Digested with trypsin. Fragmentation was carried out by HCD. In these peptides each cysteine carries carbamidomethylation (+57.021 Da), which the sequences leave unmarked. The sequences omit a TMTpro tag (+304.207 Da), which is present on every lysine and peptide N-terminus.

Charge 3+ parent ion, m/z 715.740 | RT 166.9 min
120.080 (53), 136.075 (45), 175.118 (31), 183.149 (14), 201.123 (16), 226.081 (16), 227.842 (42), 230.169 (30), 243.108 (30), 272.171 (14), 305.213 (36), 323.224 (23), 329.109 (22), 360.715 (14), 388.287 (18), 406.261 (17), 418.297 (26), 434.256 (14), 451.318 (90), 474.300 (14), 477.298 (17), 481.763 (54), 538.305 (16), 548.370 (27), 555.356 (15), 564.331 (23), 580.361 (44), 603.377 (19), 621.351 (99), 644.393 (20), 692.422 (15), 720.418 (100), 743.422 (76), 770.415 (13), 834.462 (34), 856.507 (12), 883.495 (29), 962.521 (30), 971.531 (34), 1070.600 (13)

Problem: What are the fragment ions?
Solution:
- 451.318: y1 +K
- 580.361: y2 +E
- 743.422: y3 +Y
- 856.507: y4 +I
- 971.531: y5 +D
- 1070.600: y6 +V
- 406.261: b1 +T
- 477.298: b2 +A
- 564.331: b3 +S
- 621.351: b4 +G
- 720.418: b5 +V
- 834.462: b6 +N
- 962.521: b7 +Q
- 692.422: a5
- 243.108: NQ internal
- 136.075: Imm-Y
- 305.213: whole tag

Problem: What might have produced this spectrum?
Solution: TASGVNQLVDIYEK
Conf.: 0.99
Not ruled out: none close